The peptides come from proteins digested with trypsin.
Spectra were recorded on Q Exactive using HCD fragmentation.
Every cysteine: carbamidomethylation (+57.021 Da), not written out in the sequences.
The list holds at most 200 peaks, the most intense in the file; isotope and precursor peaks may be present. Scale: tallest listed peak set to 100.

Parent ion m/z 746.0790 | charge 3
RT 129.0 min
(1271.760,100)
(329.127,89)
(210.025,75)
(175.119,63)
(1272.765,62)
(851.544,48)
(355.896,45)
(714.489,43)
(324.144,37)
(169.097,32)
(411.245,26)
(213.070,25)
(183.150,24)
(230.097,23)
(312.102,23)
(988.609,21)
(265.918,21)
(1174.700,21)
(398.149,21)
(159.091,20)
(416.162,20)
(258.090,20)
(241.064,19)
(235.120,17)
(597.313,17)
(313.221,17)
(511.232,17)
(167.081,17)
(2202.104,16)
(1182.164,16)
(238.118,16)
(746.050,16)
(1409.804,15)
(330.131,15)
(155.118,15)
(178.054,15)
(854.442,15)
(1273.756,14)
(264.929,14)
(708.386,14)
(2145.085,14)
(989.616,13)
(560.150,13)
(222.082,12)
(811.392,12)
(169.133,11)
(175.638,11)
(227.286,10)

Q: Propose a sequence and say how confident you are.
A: {"CPASILWHPSVHHSLLLLR": "99%"}

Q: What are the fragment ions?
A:
mz,ion
159.091,imm W
169.097,int PA
175.119,y1
230.097,a2
235.120,int HP
258.090,b2
324.144,int WH
329.127,b3
330.131,b3 iso1
398.149,b4-H2O
416.162,b4
511.232,b5-H2O
714.489,y6
851.544,y7
988.609,y8
989.616,y8 iso1
1174.700,y10
1271.760,y11
1272.765,y11 iso1

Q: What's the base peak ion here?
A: The ion y11 gives the peak at m/z 1271.760; it corresponds to the last 11 residues (PSVHHSLLLLR), charge 1+.

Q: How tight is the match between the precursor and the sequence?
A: The deviation from the calculated m/z of 746.0772 is +2.4 ppm.

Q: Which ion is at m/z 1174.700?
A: The peak at m/z 1174.700 is assigned to y10, which represents the last 10 residues (SVHHSLLLLR), charge 1+.